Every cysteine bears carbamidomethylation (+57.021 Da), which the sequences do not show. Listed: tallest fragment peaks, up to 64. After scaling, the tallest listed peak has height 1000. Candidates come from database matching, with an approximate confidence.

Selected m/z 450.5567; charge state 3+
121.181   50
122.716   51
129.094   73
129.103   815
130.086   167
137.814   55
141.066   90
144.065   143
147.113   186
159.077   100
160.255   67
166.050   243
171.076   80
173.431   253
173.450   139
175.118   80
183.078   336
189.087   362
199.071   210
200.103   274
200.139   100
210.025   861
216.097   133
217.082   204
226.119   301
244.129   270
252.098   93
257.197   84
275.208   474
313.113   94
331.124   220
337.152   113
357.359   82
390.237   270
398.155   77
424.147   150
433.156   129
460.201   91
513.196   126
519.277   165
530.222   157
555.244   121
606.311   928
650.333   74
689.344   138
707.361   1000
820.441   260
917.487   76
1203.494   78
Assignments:
129.103 → y1-H2O
130.086 → y1-NH3
147.113 → y1
171.076 → int. TS-H2O
183.078 → b2-NH3
189.087 → int. TS
199.071 → int. DT-H2O
200.103 → b2
216.097 → int. TN
217.082 → int. DT
244.129 → int. DK
257.197 → y2-H2O
275.208 → y2
313.113 → int. DTN-H2O
331.124 → int. DTN
390.237 → y3
433.156 → int. TSED
460.201 → int. SEDK
513.196 → b5-NH3
519.277 → y4
530.222 → b5
606.311 → y5
689.344 → y6-H2O
707.361 → y6
820.441 → y7
Peptide: AQDTNLTSEDKK (secure)
Modifications: none; Formula: C54H92N16O24; Precursor error: +0.9 ppm; Bond coverage: 8 of 11; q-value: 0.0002; Protein match: HAUS augmin-like complex subunit 4 (Haus4, Q8BFT2); Location: 99-110; Organism: Mus musculus; Neutral mass: 1348.648 Da; Order not shown by the fragments: A1-Q2, D3-N5

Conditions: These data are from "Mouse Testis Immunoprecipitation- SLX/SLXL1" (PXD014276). The origin of the sample is Mus musculus. Sample details: material: testis lysate; treatment: SLX/SLXL1 antibody immunoprecipitation. The proteins had been digested by trypsin. Precursors were fragmented using HCD.